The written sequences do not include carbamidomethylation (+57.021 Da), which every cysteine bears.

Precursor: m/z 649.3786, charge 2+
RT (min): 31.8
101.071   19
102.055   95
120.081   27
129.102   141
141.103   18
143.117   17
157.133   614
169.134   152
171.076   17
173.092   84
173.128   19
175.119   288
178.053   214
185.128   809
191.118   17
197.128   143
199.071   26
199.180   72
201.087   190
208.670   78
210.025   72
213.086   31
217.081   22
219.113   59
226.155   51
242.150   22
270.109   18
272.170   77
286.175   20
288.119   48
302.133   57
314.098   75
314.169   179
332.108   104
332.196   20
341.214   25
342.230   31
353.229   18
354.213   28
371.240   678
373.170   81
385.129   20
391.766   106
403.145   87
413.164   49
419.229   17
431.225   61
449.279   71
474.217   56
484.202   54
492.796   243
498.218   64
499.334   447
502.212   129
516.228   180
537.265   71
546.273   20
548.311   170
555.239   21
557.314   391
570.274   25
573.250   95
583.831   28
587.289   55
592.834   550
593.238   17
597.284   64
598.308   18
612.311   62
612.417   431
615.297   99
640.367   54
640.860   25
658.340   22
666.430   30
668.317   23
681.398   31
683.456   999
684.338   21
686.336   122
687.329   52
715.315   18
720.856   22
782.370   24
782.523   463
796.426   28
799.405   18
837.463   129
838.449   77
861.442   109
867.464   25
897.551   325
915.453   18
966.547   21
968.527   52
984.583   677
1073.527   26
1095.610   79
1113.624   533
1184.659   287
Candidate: IAESDVALKPVR [near certain]
Elemental formula: C57H100N16O18
Error: +1.9 ppm
Matched intensity: 81%
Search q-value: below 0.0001
Protein: Monooxygenase (RAM_07135, A0A9R0NSQ1)
Residues: 165-176
Precursor neutral mass: 1296.743 Da
Order taken from the database: P10-V11
Fragment matches: y6 (683.456), b2 (185.128), y3 (371.240), y9 (984.583), a2 (157.133), y11++ (592.834), y10 (1113.624), y7 (782.523), y4 (499.334), y5 (612.417), y10++ (557.314), y8 (897.551), y1 (175.119), y11 (1184.659), y9++ (492.796), int. AE (201.087), b5 (516.228), b3 (314.169), y10-H2O++ (548.311), int. PV-CO (169.134), int. PV (197.128), b7 (686.336), y7++ (391.766), int. ESD (332.108), b6 (615.297), imm. E (102.055), int. AESD (403.145), int. AE-CO (173.092), int. SDVA (373.170), y10-H2O (1095.610), int. ESD-H2O (314.098), y8++ (449.279), b5-H2O (498.218), b6-H2O (597.284), int. SDV (302.133), prec-H2O++ (640.367), int. KP (226.155), int. AES (288.119), y6++ (342.230), y6-NH3 (666.430), y3-NH3 (354.213), y11-H2O++ (583.831), int. ES-H2O (199.071), prec-NH3++ (640.860), a7 (658.340), int. ES (217.081), a3 (286.175), int. AES-H2O (270.109), y3-H2O (353.229)

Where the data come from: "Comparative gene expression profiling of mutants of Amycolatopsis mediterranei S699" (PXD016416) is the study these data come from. The sample derives from Amycolatopsis mediterranei S699. Recorded for this sample: material: cells. Digestion was done with trypsin. Instrument used: Q Exactive.